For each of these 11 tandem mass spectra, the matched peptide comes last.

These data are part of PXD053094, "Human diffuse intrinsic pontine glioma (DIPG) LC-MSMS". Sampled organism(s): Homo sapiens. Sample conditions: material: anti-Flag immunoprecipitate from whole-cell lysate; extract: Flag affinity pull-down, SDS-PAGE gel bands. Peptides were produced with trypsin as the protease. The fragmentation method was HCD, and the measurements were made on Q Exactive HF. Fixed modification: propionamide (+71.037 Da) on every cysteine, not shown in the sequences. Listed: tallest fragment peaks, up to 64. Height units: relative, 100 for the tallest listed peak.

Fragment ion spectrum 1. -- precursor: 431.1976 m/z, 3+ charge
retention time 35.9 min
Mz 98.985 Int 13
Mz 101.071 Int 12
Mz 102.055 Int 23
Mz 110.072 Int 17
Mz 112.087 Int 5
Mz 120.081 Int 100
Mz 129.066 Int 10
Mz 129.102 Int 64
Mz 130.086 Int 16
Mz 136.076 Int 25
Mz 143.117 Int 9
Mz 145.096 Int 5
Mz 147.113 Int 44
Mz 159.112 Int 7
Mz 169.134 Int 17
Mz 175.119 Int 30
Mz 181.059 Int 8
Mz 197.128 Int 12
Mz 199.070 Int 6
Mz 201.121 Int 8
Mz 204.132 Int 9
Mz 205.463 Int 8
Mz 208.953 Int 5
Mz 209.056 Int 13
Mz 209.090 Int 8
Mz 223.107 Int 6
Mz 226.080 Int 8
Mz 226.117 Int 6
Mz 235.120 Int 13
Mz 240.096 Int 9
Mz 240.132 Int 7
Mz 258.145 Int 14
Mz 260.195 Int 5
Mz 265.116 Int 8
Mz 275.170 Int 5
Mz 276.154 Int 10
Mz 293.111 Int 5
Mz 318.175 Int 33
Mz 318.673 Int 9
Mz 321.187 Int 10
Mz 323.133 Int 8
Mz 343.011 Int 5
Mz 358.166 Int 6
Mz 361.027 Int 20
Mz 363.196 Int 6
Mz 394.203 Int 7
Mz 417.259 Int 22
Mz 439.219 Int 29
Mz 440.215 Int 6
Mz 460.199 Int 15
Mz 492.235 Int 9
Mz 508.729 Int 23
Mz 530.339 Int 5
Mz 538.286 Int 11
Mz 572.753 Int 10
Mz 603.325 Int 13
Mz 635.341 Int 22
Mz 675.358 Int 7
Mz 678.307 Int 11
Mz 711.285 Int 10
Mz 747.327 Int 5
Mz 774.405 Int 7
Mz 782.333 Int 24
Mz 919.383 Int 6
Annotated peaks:
147.113 y1
711.285 y6
782.333 y7
919.383 y8
460.199 y8++
508.729 y9++
572.753 y11++
129.102 y1-H2O
130.086 y1-NH3
492.235 b5-H2O
226.117 int(GAP)
102.055 imm. E
110.072 imm. H
120.081 imm. F
Rank 1: FGAPHASESCSK 0.99
Modified residues: only the fixed ones
Calculated mass: 1290.5663 Da
Precursor mass error: +3.6 ppm

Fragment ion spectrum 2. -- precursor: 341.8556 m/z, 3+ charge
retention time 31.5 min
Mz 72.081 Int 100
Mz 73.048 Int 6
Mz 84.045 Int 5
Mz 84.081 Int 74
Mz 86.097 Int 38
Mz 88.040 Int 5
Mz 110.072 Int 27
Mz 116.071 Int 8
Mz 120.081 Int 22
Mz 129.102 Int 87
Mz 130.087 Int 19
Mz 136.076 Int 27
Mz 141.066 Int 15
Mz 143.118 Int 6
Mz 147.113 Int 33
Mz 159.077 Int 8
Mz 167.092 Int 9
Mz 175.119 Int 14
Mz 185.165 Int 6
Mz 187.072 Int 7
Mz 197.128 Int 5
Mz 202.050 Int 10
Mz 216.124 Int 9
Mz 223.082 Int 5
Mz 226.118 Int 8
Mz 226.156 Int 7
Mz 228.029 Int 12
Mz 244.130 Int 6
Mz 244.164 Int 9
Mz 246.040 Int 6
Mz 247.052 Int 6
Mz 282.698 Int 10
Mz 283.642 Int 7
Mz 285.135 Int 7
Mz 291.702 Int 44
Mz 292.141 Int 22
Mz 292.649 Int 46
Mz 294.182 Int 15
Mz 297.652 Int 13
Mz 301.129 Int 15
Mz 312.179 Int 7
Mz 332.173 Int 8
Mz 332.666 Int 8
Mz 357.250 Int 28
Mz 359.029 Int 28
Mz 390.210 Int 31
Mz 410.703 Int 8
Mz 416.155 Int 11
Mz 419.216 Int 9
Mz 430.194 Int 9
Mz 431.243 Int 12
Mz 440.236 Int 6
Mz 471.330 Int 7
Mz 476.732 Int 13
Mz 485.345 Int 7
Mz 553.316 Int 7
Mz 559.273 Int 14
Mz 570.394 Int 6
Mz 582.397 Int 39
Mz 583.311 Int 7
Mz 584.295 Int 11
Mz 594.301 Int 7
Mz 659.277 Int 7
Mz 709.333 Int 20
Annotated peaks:
175.119 y1
312.179 y2
440.236 y3
553.316 y4
301.129 b2
72.081 imm. V
84.045 imm. Q-NH3
86.097 imm. L/I
110.072 imm. H
136.076 imm. Y
Rank 1: YHAVLQHR 0.98
Modified residues: none
Calculated mass: 1022.5410 Da
Precursor mass error: +3.9 ppm

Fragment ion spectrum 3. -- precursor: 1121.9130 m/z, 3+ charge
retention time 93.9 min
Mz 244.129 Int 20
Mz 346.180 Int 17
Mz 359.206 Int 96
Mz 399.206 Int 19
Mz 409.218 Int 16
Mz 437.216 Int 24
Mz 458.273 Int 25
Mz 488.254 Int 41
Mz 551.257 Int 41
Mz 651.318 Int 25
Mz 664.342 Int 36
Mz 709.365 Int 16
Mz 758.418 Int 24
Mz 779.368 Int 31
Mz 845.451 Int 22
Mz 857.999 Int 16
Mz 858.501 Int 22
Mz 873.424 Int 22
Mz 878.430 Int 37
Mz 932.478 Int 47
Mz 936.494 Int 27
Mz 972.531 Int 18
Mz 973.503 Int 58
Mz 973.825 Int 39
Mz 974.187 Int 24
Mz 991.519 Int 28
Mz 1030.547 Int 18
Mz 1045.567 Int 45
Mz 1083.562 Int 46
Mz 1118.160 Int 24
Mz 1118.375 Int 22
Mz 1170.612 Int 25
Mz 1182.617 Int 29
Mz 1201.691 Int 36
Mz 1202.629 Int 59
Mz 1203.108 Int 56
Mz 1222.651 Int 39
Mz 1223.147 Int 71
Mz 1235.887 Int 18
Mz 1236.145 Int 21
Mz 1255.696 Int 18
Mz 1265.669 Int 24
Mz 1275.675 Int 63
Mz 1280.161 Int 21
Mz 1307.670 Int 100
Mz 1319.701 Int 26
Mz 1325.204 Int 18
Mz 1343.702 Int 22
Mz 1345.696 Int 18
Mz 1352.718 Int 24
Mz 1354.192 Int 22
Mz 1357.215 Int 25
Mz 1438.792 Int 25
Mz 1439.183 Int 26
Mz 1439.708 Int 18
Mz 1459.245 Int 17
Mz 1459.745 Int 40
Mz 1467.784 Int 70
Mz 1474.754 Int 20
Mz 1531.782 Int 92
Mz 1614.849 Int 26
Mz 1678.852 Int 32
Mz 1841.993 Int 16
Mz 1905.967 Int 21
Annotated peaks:
359.206 y3
458.273 y4
1319.701 y12
1531.782 y14
1678.852 y15
1905.967 y17
1307.670 y23++
1357.215 y24++
346.180 b3
488.254 b5
651.318 b6
1255.696 y12-CH4SO
1467.784 y14-CH4SO
1614.849 y15-CH4SO
1275.675 y23-CH4SO++
1325.204 y24-CH4SO++
399.206 b4-H2O
244.129 int(TAA)
709.365 int(PLPTYH)
Rank 1: MITAAYVPLPTYHNLFPDSM(ox)TATQLLVPSR 0.90
Modified residues: oxidation on M20
Calculated mass: 3362.7043 Da
Precursor mass error: +3.8 ppm

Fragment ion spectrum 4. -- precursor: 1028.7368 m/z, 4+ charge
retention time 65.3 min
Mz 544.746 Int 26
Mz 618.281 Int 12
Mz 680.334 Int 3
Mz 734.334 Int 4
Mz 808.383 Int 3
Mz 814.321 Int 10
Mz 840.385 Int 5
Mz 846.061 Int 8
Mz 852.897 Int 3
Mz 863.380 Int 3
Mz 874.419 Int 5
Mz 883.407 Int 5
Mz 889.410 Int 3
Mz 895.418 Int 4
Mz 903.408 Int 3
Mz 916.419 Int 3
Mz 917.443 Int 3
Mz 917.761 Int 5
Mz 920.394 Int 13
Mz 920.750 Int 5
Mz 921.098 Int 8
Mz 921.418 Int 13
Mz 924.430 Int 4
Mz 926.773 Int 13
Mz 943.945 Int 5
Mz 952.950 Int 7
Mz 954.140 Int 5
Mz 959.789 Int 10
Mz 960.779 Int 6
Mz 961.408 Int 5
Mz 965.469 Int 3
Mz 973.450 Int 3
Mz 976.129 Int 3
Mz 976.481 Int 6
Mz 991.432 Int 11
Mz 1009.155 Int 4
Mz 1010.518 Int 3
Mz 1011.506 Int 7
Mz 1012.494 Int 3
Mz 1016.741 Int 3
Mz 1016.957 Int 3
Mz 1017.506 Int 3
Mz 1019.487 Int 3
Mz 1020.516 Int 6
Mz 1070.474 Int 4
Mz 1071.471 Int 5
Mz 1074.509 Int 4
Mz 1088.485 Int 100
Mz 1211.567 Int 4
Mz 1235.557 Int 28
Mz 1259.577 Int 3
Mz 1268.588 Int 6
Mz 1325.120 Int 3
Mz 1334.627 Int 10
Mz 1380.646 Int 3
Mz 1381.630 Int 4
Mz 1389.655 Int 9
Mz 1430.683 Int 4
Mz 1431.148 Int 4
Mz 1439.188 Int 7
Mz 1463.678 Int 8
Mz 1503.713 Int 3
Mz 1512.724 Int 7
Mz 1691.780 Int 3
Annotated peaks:
734.334 y6
863.380 y7
920.394 y8
991.432 y9
1088.485 y10
544.746 y10++
1235.557 y11
618.281 y11++
1334.627 y12
1463.678 y13
1691.780 y15
680.334 b11++
852.897 b14++
903.408 b15++
952.950 b16++
1074.509 b18++
1268.588 b21++
846.061 b21+++
1325.120 b22++
1389.655 b23++
926.773 b23+++
1439.188 b24++
959.789 b24+++
1512.724 b25++
1070.474 y10-H2O
1071.471 y10-NH3
943.945 b16-H2O++
1259.577 b21-H2O++
1380.646 b23-H2O++
1430.683 b24-NH3++
1503.713 b25-H2O++
Rank 1: EILHNTEKEQHTEDTVKDCVDIEVFPAGENTEDQK 0.90
Modified residues: only the fixed ones
Calculated mass: 4110.8964 Da
Precursor mass error: +5.3 ppm

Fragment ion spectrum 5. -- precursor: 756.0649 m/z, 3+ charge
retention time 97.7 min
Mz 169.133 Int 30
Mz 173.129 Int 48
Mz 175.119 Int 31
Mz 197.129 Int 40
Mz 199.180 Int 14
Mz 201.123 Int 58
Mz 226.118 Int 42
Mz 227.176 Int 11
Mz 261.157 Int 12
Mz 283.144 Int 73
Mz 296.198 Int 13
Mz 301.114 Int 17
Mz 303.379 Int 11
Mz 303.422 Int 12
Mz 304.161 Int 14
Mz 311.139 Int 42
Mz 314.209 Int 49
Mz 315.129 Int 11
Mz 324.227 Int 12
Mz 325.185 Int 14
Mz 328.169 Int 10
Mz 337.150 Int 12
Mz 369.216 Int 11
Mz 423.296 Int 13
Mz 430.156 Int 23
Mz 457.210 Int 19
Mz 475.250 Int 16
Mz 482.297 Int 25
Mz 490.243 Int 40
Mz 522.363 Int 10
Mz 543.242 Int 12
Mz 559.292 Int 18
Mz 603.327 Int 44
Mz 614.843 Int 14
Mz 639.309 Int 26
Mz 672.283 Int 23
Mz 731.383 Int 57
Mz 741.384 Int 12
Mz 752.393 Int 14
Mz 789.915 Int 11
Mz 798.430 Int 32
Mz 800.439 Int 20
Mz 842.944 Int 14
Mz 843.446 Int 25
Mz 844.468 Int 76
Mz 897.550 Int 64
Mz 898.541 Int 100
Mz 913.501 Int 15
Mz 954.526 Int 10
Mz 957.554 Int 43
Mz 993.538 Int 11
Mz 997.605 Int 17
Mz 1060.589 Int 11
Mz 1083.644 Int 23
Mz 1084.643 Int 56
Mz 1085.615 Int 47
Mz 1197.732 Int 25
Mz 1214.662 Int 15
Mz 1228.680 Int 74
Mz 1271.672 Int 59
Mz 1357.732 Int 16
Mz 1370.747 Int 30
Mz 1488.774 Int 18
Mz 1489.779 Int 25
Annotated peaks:
559.292 y5
800.439 y7
1060.589 y9
1228.680 y11
614.843 y11++
1357.732 y12
1488.774 y13
842.944 y15++
311.139 b2
283.144 a2
843.446 y15++ isotope
1489.779 y13 isotope
Rank 1: YFLGTPVMEPAFIIQHFAGK 0.90
Modified residues: none
Calculated mass: 2265.1656 Da
Precursor mass error: +3.2 ppm

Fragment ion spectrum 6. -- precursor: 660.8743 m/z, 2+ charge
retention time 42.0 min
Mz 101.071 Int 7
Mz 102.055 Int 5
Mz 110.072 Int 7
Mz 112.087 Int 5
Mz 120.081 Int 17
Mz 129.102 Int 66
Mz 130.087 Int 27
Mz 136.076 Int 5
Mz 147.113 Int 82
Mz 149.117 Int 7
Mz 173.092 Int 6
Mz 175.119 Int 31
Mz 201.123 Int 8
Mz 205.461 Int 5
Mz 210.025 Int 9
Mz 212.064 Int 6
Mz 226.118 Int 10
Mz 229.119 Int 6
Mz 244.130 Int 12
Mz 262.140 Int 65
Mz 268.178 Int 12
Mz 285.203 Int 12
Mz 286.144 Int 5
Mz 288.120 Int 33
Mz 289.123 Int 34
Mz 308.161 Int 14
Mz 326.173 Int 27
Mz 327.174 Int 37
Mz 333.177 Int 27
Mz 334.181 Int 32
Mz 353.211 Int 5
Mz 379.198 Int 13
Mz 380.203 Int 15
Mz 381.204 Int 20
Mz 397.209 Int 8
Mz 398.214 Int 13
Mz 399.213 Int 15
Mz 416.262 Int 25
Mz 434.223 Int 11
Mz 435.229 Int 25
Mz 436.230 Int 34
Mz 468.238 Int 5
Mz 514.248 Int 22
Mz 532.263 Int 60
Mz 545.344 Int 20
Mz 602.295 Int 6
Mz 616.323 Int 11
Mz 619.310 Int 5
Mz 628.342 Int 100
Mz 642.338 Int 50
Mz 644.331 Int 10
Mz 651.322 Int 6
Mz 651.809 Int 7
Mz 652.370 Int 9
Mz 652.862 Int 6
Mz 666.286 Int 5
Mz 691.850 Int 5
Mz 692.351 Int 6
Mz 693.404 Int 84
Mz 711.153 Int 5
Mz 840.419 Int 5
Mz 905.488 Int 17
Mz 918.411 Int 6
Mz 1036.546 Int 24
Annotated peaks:
175.119 y1
416.262 y3
628.342 y5
840.419 y7
1036.546 y9
285.203 b2
693.404 b6
905.488 b8
268.178 b2-NH3
326.173 int(PDL)
101.071 imm. Q
112.087 imm. R-NH3
Rank 1: KRPVPDPDLQR 0.99
Modified residues: none
Calculated mass: 1319.7310 Da
Precursor mass error: +2.3 ppm

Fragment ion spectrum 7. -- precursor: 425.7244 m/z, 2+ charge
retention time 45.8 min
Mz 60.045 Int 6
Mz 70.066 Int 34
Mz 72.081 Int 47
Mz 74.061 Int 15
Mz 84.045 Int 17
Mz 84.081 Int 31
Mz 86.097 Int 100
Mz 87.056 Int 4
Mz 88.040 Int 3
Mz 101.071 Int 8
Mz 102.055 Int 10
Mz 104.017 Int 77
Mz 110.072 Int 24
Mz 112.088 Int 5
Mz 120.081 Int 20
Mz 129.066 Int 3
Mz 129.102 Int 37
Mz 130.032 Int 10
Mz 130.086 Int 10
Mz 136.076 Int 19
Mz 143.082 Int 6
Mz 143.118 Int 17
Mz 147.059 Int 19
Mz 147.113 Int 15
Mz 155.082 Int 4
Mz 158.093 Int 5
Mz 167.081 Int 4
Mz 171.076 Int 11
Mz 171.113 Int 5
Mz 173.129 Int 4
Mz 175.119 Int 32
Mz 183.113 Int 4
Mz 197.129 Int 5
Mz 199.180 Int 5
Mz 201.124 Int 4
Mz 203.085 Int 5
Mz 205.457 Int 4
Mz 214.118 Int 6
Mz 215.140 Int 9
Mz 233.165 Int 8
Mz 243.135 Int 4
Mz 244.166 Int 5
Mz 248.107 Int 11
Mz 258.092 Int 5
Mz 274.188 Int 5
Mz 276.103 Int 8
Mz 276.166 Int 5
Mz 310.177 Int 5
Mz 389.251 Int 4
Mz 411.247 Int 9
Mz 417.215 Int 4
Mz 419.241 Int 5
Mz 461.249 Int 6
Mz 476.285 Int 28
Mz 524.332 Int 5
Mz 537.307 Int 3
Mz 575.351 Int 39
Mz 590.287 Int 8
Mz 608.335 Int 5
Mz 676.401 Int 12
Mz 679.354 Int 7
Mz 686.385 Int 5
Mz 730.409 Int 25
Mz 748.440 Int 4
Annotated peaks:
175.119 y1
276.166 y2
389.251 y3
476.285 y4
575.351 y5
676.401 y6
276.103 b2
158.093 y1-NH3
258.092 b2-H2O
147.059 a1
248.107 a2
417.215 precursor-NH3++
60.045 imm. S
72.081 imm. V
74.061 imm. T
86.097 imm. L/I
112.088 imm. R-NH3
Rank 1: CTVSLTR 0.99
Modified residues: only the fixed ones
Calculated mass: 849.4378 Da
Precursor mass error: -4.2 ppm

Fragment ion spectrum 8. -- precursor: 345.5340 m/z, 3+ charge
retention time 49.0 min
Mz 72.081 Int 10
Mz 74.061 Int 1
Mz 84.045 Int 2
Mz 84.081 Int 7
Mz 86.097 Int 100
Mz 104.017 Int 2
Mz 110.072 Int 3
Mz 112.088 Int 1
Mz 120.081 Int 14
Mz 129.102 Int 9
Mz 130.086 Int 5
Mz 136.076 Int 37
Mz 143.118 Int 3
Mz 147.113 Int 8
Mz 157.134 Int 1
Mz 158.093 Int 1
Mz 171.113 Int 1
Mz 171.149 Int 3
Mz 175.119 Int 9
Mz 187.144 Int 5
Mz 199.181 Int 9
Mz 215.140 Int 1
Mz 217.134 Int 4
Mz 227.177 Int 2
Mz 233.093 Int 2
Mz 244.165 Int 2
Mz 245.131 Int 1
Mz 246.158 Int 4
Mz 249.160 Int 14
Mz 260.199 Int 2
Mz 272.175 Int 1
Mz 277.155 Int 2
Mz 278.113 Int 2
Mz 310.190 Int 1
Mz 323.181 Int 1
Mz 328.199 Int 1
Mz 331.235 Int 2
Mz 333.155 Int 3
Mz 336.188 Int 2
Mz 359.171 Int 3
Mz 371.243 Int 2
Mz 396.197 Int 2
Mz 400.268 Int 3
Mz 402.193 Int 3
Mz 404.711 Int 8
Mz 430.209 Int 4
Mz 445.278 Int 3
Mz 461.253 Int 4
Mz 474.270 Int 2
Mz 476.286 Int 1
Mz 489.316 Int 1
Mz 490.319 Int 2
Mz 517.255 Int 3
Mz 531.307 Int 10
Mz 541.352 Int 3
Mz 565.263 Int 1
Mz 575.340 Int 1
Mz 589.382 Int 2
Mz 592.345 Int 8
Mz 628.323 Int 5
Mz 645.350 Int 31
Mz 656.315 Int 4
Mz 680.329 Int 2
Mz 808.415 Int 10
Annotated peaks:
147.113 y1
74.061 y1++
244.165 y2
400.268 y3
531.307 y4
645.350 y5
323.181 y5++
808.415 y6
404.711 y6++
461.253 y7++
227.177 b2
129.102 y1-H2O
130.086 y1-NH3
628.323 y5-NH3
396.197 y6-NH3++
199.181 a2
249.160 int(LY-CO)
277.155 int(LY)
278.113 int(YN)
402.193 int(NMR)
84.081 imm. K-NH3
86.097 imm. L/I
112.088 imm. R-NH3
136.076 imm. Y
Rank 1: ILYNMRPK 0.99
Modified residues: none
Calculated mass: 1033.5743 Da
Precursor mass error: +5.7 ppm

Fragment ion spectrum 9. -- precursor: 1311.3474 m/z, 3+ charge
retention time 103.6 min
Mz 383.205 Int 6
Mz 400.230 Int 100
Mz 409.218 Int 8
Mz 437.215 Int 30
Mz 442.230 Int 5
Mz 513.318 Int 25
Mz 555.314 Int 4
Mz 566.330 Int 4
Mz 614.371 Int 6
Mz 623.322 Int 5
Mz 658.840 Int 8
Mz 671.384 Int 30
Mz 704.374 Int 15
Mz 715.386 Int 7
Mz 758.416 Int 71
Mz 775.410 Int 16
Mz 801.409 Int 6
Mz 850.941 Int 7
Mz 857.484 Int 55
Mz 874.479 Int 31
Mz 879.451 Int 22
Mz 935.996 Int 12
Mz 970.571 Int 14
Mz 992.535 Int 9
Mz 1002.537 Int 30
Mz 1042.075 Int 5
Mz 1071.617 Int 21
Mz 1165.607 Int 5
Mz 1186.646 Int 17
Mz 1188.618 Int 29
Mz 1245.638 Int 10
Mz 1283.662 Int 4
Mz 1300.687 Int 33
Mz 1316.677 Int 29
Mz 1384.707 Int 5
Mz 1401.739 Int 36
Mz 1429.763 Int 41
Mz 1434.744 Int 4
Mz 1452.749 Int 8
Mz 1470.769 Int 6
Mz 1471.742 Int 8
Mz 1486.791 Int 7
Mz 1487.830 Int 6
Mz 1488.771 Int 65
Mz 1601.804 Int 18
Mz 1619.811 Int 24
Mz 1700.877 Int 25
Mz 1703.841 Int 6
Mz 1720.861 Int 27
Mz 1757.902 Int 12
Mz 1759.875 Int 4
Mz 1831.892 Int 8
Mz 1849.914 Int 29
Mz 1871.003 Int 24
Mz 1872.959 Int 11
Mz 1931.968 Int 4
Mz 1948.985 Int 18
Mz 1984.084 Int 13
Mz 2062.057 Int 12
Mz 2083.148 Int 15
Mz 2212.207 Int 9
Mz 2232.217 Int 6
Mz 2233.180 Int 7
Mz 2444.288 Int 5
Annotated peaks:
400.230 y3
513.318 y4
614.371 y5
671.384 y6
758.416 y7
857.484 y8
970.571 y9
1071.617 y10
1186.646 y11
1300.687 y12
1401.739 y13
1488.771 y14
1619.811 y15
1720.861 y16
1849.914 y17
1948.985 y18
2062.057 y19
437.215 b4
704.374 b7
775.410 b8
874.479 b9
1002.537 b10
1188.618 b11
1245.638 b12
623.322 b12++
1316.677 b13
658.840 b13++
1429.763 b14
715.386 b14++
1486.791 b15
1601.804 b16
801.409 b16++
1700.877 b17
850.941 b17++
1757.902 b18
879.451 b18++
1871.003 b19
935.996 b19++
1984.084 b20
992.535 b20++
2083.148 b21
1042.075 b21++
2212.207 b22
2444.288 b24
383.205 y3-NH3
1283.662 y12-NH3
1384.707 y13-NH3
1470.769 y14-H2O
1471.742 y14-NH3
1703.841 y16-NH3
1831.892 y17-H2O
409.218 a4
566.330 int(PGLAVQ)
Rank 1: HEGLPGLAVQWGAIGDVGILVETMSTNDTIVSGTLPQR 0.99
Modified residues: none
Calculated mass: 3931.0150 Da
Precursor mass error: +1.4 ppm

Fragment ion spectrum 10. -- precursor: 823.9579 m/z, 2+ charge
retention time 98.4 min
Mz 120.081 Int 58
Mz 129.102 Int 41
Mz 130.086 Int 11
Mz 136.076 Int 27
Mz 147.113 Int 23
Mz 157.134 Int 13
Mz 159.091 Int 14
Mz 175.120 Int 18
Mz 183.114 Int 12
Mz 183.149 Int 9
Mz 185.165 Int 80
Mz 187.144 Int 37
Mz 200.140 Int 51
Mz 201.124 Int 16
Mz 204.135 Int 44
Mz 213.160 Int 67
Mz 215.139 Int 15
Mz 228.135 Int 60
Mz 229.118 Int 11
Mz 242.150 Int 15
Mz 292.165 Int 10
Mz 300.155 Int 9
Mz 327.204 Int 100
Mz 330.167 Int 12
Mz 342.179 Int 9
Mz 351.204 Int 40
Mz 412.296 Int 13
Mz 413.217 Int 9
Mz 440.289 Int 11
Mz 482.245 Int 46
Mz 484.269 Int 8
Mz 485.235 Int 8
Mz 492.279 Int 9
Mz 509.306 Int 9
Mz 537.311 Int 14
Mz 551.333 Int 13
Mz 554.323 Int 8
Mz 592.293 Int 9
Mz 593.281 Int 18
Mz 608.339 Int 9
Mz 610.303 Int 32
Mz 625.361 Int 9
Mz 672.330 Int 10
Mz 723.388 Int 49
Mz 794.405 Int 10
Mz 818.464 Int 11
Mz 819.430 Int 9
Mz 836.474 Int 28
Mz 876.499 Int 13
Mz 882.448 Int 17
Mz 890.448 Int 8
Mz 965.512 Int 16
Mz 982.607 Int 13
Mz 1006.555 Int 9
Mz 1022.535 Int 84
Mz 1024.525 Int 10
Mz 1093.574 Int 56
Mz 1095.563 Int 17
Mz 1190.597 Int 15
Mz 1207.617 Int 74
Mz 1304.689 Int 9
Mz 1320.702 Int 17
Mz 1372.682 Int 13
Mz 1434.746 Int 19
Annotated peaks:
147.113 y1
204.135 y2
351.204 y3
482.245 y4
610.303 y5
723.388 y6
836.474 y7
965.512 y8
1022.535 y9
1093.574 y10
1207.617 y11
1320.702 y12
1434.746 y13
213.160 b2
327.204 b3
440.289 b4
129.102 y1-H2O
130.086 y1-NH3
593.281 y5-NH3
1190.597 y11-NH3
608.339 b6-NH3
794.405 b8-NH3
185.165 a2
412.296 a4
200.140 int(LN-CO)
228.135 int(LN)
242.150 int(LQ)
300.155 int(GEI)
342.179 int(NLN)
413.217 int(NLNA)
120.081 imm. F
Rank 1: VLNLNAGEILQMFGK 0.99
Modified residues: none
Calculated mass: 1645.8862 Da
Precursor mass error: +9.2 ppm

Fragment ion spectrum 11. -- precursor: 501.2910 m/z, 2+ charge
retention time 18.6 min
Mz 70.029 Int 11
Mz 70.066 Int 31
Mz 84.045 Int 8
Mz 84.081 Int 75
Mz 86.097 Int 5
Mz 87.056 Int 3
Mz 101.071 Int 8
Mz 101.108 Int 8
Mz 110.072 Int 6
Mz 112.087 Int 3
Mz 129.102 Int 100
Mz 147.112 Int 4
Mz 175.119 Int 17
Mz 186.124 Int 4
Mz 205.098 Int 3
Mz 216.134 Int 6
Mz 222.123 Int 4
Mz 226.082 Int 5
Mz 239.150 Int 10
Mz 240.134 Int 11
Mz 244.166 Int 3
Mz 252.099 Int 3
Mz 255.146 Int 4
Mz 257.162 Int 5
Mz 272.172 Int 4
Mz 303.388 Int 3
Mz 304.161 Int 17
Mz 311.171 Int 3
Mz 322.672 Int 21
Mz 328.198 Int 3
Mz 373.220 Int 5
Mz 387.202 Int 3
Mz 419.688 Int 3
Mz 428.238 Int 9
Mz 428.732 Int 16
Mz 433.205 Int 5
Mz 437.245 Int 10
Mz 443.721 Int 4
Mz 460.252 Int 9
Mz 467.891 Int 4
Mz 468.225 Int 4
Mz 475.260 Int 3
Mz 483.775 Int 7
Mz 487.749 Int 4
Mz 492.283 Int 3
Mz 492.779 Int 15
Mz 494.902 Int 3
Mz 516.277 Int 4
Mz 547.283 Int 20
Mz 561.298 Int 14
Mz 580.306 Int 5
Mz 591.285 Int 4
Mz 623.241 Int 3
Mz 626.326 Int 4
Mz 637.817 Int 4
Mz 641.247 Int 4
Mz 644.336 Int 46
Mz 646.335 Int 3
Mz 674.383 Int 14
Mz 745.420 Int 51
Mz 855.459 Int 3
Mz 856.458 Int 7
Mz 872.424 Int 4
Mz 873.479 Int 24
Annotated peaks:
175.119 y1
304.161 y2
433.205 y3
561.298 y4
674.383 y5
745.420 y6
873.479 y7
437.245 y7++
257.162 b2
328.198 b3
856.458 y7-NH3
428.238 y7-H2O++
428.732 y7-NH3++
239.150 b2-H2O
240.134 b2-NH3
311.171 b3-NH3
101.108 a1
492.283 precursor-H2O++
492.779 precursor-NH3++
84.045 imm. E-H2O
84.081 imm. K-NH3
86.097 imm. L/I
101.071 imm. Q
112.087 imm. R-NH3
Rank 1: KQAIKEER 0.99
Modified residues: none
Calculated mass: 1000.5665 Da
Precursor mass error: +0.9 ppm